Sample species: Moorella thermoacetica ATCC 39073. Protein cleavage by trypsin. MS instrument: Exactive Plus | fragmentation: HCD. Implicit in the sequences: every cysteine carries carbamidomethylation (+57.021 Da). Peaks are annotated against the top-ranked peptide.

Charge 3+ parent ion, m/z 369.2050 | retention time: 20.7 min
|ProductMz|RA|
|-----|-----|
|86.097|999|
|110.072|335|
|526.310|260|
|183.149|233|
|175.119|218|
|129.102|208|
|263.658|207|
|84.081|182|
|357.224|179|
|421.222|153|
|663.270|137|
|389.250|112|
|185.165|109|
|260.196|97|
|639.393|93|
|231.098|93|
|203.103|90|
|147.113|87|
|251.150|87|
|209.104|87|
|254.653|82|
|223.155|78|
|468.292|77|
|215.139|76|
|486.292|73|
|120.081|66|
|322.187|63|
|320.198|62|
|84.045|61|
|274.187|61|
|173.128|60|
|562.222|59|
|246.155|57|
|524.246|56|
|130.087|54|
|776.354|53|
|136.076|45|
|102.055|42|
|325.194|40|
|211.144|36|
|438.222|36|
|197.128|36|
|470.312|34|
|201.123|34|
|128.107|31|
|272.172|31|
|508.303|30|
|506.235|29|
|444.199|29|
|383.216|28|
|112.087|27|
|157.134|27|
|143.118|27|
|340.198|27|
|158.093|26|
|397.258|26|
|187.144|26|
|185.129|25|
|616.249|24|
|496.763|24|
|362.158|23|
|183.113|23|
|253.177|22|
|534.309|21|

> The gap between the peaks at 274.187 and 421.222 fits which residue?
Delta = 147.035; match: methionine (M) with oxidation (residue mass 147.035).

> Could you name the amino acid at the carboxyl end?
That is arginine (R).

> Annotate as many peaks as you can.
mz,ion
86.097,imm(L/I)
175.119,y1
84.081,imm(K-NH3)
357.224,y3-CH4SO
421.222,y3
274.187,y2
470.312,y4-CH4SO
112.087,imm(R-NH3)
158.093,y1-NH3
496.763,y8++
534.309,y4

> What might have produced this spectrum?
IKDNTLM[Oxidation]VR
How sure: 99%
Lower-ranked matches: none

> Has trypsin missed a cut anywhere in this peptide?
It contains 1, located after K2.